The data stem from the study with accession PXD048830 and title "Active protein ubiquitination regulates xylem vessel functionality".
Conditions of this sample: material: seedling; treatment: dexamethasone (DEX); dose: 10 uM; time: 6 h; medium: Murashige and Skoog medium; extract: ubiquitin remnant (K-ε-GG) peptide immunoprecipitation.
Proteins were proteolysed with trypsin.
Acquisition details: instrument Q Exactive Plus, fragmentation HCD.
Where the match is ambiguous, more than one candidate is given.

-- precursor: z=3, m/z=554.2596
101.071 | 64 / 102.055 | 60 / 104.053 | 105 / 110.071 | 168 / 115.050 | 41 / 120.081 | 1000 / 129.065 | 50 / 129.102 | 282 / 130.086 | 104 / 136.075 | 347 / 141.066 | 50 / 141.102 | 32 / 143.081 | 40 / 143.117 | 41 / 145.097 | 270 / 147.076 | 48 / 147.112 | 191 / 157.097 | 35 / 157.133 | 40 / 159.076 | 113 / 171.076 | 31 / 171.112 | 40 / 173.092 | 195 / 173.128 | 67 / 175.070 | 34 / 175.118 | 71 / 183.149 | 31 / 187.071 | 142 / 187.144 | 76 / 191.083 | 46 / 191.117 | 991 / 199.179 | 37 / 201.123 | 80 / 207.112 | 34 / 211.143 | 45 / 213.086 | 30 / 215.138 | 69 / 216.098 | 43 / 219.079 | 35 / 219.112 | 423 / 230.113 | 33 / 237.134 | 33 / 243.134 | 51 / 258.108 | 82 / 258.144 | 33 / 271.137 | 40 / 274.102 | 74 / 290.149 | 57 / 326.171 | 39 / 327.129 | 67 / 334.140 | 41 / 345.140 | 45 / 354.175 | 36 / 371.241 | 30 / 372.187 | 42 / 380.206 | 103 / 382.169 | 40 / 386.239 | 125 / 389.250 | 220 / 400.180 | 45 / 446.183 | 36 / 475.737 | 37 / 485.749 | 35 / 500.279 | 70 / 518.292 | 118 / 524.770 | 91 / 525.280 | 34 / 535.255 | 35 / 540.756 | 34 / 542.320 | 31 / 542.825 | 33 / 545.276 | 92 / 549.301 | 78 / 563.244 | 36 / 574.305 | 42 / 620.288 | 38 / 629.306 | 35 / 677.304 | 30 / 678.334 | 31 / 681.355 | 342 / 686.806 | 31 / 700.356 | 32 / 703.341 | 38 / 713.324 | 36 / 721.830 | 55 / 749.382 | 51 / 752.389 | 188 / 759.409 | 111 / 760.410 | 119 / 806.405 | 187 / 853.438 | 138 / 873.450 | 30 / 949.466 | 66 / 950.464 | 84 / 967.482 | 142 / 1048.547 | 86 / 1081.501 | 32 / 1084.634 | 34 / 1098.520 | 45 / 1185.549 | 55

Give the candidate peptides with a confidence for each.
AFADASMNTAYEK(+114.04)K
Reliability: 99%

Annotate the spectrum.
102.055 is Imm-E; 104.053 is Imm-M; 120.081 is Imm-F; 129.102 is y1-H2O+; 130.086 is y1-NH3+; 136.075 is Imm-Y; 141.066 is int AS-H2O; 145.097 is int TA-CO; 147.112 is y1+; 159.076 is int AS; 173.092 is int TA; 187.071 is int AD; 191.083 is int SM-CO; 191.117 is a2+; 216.098 is int NT; 219.079 is int SM; 219.112 is b2+; 258.108 is int ADA; 274.102 is int DAS; 290.149 is b3+; 334.140 is int FAD; 345.140 is int ADAS; 354.175 is int EK(+114.04)-H2O; 371.241 is y2-H2O+; 372.187 is int EK(+114.04); 389.250 is y2+; 500.279 is y3-H2O+; 518.292 is y3+; 540.756 is y8-H2O++; 563.244 is b6+; 620.288 is y10-NH3++; 677.304 is y11-H2O++; 681.355 is y4+; 713.324 is y12-NH3++; 721.830 is y12++; 752.389 is y5+; 853.438 is y6+; 949.466 is y7-H2O+; 967.482 is y7+; 1081.501 is y8-NH3+; 1098.520 is y8+; 1185.549 is y9+